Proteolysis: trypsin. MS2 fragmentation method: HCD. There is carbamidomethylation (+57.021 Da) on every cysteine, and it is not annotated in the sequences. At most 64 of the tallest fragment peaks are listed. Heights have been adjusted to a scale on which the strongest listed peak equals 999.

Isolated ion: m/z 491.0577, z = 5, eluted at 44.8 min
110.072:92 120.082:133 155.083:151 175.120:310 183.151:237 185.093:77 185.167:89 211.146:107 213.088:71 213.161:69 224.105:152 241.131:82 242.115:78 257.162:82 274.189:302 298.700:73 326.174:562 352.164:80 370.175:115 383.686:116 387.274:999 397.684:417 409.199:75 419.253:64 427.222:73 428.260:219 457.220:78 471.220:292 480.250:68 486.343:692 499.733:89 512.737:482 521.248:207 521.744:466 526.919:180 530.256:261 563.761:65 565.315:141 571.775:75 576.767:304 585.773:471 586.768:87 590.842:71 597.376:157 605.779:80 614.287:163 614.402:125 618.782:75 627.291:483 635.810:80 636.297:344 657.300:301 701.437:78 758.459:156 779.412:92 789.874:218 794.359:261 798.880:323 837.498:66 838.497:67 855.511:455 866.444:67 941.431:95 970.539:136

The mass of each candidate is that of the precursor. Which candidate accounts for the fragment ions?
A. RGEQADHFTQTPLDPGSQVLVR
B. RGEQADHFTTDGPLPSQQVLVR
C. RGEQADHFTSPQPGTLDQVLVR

Selected: A, RGEQADHFTQTPLDPGSQVLVR. Matched ions (b and y): 20 for A, 11 for B and 11 for C.

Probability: 99%
Identified fragments: 110.072 -> imm(H); 120.082 -> imm(F); 155.083 -> internal PG; 175.120 -> y1; 183.151 -> internal PL-CO; 185.093 -> internal DP-CO; 185.167 -> internal VL-CO; 211.146 -> internal PL; 213.088 -> internal DP; 213.161 -> internal VL; 224.105 -> internal PGS-H2O; 242.115 -> internal PGS; 257.162 -> y2-NH3; 274.189 -> y2; 326.174 -> internal PLD; 370.175 -> internal PGSQ; 387.274 -> y3; 397.684 -> b7++; 419.253 -> y8-H2O++; 427.222 -> internal TPLD; 428.260 -> y8++; 471.220 -> b8++; 480.250 -> internal PLDPG; 486.343 -> y4; 512.737 -> b9-H2O++; 521.744 -> b9++; 576.767 -> b10-H2O++; 585.773 -> b10++; 590.842 -> y11++; 597.376 -> y5-NH3; 614.402 -> y5; 627.291 -> b11-H2O++; 636.297 -> b11++; 657.300 -> b6; 701.437 -> y6; 758.459 -> y7; 789.874 -> b14-H2O++; 794.359 -> b7; 798.880 -> b14++; 837.498 -> y8-H2O; 838.497 -> y8-H2O M+1; 855.511 -> y8; 941.431 -> b8; 970.539 -> y9